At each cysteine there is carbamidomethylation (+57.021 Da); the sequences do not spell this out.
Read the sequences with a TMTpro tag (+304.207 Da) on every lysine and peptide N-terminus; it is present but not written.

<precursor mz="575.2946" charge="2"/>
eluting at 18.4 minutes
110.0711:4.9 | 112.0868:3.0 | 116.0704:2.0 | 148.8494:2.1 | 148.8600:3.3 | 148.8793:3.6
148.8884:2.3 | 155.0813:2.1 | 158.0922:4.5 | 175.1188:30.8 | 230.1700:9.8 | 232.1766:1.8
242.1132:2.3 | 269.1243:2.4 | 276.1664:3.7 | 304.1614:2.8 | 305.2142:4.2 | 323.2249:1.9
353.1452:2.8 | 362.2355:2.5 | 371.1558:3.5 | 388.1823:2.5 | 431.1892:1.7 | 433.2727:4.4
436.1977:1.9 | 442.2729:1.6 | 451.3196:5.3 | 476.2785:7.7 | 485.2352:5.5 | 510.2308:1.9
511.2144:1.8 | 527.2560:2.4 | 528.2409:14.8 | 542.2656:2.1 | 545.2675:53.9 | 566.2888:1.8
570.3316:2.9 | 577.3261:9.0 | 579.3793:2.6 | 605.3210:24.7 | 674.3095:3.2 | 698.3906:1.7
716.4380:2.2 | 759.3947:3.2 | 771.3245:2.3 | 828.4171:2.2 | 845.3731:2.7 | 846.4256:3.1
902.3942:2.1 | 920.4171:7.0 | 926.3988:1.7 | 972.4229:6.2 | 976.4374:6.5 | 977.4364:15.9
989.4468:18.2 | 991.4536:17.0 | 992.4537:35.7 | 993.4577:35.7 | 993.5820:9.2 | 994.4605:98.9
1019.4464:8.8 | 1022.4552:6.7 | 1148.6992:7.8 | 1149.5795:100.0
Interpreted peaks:
175.1188 → y1
304.1614 → y2
545.2675 → y5
674.3095 → y6
362.2355 → b1
476.2785 → b2
605.3210 → b3
759.3947 → b5
846.4256 → b6
158.0922 → y1-NH3
431.1892 → y4-NH3
527.2560 → y5-H2O
528.2409 → y5-NH3
771.3245 → y7-NH3
828.4171 → b6-H2O
577.3261 → a3
566.2888 → prec-H2O(2+)
1149.5795 → prec
242.1132 → int(PGS)
371.1558 → int(EPGS)
112.0868 → Imm-R-NH3
305.2142 → tag ion
Peptide matches:
1. GNEPGSER [99%]
Modified residues: only the fixed ones
Chemical formula: C40[13C]7H77N13[15N]2O18
Monoisotopic mass: 1148.5747 Da
Precursor mass error: -0.0 ppm
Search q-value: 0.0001
From protein: Regulation of nuclear pre-mRNA domain-containing protein 2 (Rprd2, Q6NXI6)
Position in protein: 939-946
Observed mass: 1148.575 Da
Order not shown by the fragments: P4-G5

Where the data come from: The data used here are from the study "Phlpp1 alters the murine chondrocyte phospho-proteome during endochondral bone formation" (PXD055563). This one is from Mus musculus. Conditions of this sample: material: chondrocytes; extract: total protein (unenriched); fraction: 07. Cleaved with trypsin. Acquisition was done on Orbitrap Fusion Lumos.